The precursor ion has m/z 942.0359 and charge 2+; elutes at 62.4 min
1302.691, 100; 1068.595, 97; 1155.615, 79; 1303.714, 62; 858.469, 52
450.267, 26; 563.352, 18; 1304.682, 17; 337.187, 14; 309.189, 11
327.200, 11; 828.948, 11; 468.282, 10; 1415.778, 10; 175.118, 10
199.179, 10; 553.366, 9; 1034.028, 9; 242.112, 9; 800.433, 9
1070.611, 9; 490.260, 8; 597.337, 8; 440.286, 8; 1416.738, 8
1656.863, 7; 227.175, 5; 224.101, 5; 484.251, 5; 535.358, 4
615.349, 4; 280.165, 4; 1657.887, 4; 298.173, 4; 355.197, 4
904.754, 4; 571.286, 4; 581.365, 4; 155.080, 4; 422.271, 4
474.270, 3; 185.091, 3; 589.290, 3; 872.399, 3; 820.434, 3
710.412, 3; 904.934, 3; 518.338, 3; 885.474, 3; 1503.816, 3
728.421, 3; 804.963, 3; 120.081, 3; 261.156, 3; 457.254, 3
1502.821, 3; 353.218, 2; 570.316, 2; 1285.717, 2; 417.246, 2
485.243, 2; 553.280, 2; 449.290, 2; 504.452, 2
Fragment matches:
mz,ion
1302.69,y12+
1068.60,y10+
1155.62,y11+
858.47,y8+
450.27,b5-H2O+
563.35,b6-H2O+
828.95,y16++
468.28,b5+
1415.78,y13+
175.12,y1+
199.18,a2+
553.37,a6+
242.11,GPS internal
800.43,y15++
490.26,y4+
440.29,a5+
1656.86,y16+
227.18,b2+
224.10,GPS-H2O internal
280.17,PSI-H2O internal
298.17,PSI internal
355.20,LGPS internal
581.37,b6+
155.08,GP internal
185.09,PS internal
820.43,y16-NH3++
710.41,b7-H2O+
885.47,y17++
1503.82,y14+ isotope
728.42,b7+
120.08,immonium F
1502.82,y14+
Putative peptide: ILGPSIFSPLPGTISVER
How sure: high
Modified residues: none; Chemical formula: C87H143N21O25; Calculated monoisotopic mass: 1882.0564 Da; Mass error: +0.5 ppm; Matched intensity: 70%; Backbone bonds with an ion: 11 of 17; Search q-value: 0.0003; Source protein: Dihydrolipoyl dehydrogenase (bfmBC, P54533); Position in protein: 116-133; Protein's organism: Bacillus subtilis; Precursor neutral mass: 1882.057 Da; Order taken from the database: P9-L10, P11-I14, S15-E17

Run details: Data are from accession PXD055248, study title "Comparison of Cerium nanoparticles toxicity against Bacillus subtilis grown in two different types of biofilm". The sample was taken from Bacillus subtilis. The sample: strain: NCIB3610. The protease used was trypsin. Spectrometer: Q Exactive.